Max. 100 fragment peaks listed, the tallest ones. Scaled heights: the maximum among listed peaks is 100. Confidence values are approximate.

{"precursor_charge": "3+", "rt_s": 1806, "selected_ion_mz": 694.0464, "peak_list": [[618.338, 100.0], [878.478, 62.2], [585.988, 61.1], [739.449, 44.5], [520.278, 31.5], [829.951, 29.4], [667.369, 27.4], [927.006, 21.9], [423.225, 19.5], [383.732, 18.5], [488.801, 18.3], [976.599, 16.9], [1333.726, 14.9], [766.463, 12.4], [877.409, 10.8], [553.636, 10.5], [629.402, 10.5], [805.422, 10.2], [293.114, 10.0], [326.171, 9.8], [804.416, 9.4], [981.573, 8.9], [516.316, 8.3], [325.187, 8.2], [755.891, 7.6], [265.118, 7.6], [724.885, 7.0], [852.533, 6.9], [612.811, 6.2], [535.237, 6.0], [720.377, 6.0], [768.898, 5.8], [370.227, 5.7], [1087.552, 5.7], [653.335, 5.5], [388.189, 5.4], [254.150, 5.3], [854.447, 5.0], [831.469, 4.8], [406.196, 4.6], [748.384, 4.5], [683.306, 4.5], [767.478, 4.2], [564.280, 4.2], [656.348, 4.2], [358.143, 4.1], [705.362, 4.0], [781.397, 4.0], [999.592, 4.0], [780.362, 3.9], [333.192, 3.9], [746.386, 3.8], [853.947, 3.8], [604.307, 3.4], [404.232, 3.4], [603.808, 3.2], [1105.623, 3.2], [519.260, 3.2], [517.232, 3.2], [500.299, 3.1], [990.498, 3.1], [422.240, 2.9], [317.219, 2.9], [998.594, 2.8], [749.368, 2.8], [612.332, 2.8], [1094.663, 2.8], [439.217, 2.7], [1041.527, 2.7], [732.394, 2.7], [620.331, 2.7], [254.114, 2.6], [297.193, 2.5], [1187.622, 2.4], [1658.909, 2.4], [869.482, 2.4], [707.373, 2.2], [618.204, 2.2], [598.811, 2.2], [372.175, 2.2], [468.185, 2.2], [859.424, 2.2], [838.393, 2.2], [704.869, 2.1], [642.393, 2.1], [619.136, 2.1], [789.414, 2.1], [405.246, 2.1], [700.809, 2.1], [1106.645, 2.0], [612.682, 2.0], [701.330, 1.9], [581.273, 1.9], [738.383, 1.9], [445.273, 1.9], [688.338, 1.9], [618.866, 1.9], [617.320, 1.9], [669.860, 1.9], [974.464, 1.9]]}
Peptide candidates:
1. VGAPPPLDPMEPIHLAQAVK - 0.99
PTMs: none | Molecular formula: C95H154N24O26S | Calculated mass: 2079.1187 Da | Error: -0.6 ppm | Explained intensity: 53% | Bond coverage: 12 of 19 | Protein: Lipoyl synthase (lipA, Q1D4N0) | Position in protein: 74-93 | Species: Myxococcus xanthus | Measured neutral mass: 2079.117 Da | Stretches of unproven order: V1-A3, P6-L7, P9-M10, P12-I13, A18-K20
Peak labels:
| m/z | ion |
|---|---|
| 297.193 | a4 |
| 317.219 | y3 |
| 325.187 | b4 |
| 326.171 | int(PLD) |
| 358.143 | int(PME) |
| 383.732 | y7^2 |
| 404.232 | b5-18 |
| 422.240 | b5 |
| 423.225 | int(PPLD) |
| 445.273 | y4 |
| 488.801 | y9^2 |
| 516.316 | y5 |
| 520.278 | int(PPPLD) |
| 618.338 | y17^3 |
| 629.402 | y6 |
| 667.369 | y12^2 |
| 683.306 | int(PLDPME) |
| 724.885 | y13^2 |
| 766.463 | y7 |
| 829.951 | y15^2 |
| 869.482 | y16-18^2 |
| 878.478 | y16^2 |
| 927.006 | y17^2 |
| 976.599 | y9 |
| 1105.623 | y10 |
| 1333.726 | y12 |
| 1658.909 | y15 |

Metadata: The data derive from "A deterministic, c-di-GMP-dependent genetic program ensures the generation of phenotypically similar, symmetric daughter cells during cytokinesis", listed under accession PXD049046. The sample material stems from Myxococcus xanthus. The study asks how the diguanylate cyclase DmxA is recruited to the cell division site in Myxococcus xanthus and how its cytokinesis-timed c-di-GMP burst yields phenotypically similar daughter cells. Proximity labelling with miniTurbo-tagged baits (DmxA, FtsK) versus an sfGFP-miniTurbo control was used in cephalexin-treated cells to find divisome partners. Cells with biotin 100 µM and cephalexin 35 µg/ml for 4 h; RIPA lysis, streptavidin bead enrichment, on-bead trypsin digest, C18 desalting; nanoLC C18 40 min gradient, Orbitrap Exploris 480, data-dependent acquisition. Experimental condition: material: cells; treatment: biotin 100 µM and cephalexin 35 µg/ml; time: 4 h; medium: 1% CTT liquid medium; extract: streptavidin enrichment of biotinylated proteins, on-bead tryptic digest. The protease used was trypsin. Instrument: Orbitrap Exploris 480, HCD.